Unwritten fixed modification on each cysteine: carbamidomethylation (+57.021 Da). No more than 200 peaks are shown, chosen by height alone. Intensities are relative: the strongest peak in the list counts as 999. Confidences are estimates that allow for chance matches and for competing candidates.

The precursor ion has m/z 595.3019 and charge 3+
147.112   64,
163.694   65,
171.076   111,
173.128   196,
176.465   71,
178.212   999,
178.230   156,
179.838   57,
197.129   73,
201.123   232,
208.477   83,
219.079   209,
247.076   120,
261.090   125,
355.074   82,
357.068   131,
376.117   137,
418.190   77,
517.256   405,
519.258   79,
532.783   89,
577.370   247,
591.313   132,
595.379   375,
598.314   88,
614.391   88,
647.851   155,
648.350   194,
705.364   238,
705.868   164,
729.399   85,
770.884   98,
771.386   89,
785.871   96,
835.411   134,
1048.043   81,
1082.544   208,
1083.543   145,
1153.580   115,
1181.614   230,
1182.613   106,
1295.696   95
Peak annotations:
- 147.112: y1 +K
- 1181.614: y10
- 591.313: y10(2+)
- 647.851: y11(2+) +L
- 705.364: y12(2+) +D
- 835.411: y14(2+) +YP
- 648.350: y11(2+) 13C
- 705.868: y12(2+) 13C
- 1182.613: y10 13C
ID: NYPDLSLGDYSLLWK
Probability correct: 90%
Modified residues: none
Formula: C84H122N18O25
Error: +0.6 ppm
Share of listed intensity explained: 21%
From protein: Steroid 21-hydroxylase (CYP21A2, P08686)
Order taken from the database: Y2-P3, S6-W14

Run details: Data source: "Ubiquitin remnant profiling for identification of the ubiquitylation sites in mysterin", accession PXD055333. Species sampled: Homo sapiens. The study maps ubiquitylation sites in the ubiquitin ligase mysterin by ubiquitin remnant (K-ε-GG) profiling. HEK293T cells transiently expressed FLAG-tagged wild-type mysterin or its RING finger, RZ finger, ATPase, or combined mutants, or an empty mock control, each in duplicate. The proteins underwent trypsin digestion. Instrument: Orbitrap Fusion Lumos; fragmentation: HCD.